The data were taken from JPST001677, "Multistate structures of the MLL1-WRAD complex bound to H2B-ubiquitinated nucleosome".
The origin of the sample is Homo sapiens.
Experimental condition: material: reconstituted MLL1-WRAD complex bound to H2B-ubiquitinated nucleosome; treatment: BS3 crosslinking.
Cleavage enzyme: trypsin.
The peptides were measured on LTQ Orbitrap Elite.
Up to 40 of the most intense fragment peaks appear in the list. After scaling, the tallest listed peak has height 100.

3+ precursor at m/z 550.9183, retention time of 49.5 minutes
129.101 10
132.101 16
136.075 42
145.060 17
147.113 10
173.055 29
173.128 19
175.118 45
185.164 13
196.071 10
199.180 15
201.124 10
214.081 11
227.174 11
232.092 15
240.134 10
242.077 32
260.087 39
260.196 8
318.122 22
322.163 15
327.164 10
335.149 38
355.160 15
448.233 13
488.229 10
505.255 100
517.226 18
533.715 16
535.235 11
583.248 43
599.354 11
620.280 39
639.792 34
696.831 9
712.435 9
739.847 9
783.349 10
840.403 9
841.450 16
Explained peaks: none made
Proposed sequence: none found
Precursor neutral mass: 1649.733 Da